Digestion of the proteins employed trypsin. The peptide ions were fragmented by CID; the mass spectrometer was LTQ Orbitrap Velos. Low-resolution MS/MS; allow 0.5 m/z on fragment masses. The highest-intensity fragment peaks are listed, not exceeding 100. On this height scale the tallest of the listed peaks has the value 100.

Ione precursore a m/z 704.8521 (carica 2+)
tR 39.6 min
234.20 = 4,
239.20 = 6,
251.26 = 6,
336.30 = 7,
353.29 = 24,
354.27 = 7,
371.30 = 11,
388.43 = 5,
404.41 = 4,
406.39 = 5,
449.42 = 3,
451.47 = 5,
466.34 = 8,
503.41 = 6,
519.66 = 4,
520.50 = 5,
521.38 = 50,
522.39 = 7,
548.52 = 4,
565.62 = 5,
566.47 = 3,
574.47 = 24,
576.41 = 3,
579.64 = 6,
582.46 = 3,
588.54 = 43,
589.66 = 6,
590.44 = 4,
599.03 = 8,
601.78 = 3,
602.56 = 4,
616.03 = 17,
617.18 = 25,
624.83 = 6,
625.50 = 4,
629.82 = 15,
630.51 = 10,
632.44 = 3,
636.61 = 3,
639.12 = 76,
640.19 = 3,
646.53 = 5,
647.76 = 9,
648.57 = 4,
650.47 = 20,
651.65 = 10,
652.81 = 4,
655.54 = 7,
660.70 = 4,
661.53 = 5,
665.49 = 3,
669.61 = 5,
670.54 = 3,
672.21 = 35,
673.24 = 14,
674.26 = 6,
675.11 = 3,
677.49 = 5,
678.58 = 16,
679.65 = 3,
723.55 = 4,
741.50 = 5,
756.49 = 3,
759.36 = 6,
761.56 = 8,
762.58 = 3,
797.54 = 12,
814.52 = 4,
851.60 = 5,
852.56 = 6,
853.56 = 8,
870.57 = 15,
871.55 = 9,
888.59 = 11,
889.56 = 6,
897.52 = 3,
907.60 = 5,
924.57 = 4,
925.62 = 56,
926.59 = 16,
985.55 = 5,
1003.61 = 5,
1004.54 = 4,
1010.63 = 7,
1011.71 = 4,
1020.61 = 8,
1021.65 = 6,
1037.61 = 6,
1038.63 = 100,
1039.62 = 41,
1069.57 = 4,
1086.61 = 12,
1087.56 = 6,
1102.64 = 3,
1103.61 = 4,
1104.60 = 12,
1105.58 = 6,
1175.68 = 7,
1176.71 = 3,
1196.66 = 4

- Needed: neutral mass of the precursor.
  1407.690 Da, from (m/z − 1.00728) × 2.

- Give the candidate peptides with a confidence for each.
  (itraq8)-TDEFQLHTN 99%

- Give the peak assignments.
  234.20 = y2 | 371.30 = y3 | 888.59 = y7 | 1003.61 = y8 | 406.39 = b1 | 521.38 = b2 | 650.47 = b3 | 797.54 = b4 | 925.62 = b5 | 1038.63 = b6 | 1175.68 = b7 | 588.54 = b7++ | 639.12 = b8++ | 353.29 = y3-H2O | 466.34 = y4-H2O | 741.50 = y6-H2O | 870.57 = y7-H2O | 985.55 = y8-H2O | 503.41 = b2-H2O | 632.44 = b3-H2O | 907.60 = b5-H2O | 1020.61 = b6-H2O | 1010.63 = a6 | 522.39 = b2 isotope | 651.65 = b3 isotope | 889.56 = y7 isotope | 926.59 = b5 isotope | 1004.54 = y8 isotope | 1039.62 = b6 isotope | 1176.71 = b7 isotope

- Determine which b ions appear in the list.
  b1, b2, b3, b4, b5, b6, b7 and b8.

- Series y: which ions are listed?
  y2, y3, y7 and y8.

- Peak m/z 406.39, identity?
  What appears at m/z 406.39 is b1, namely the first residue (T), charge 1+.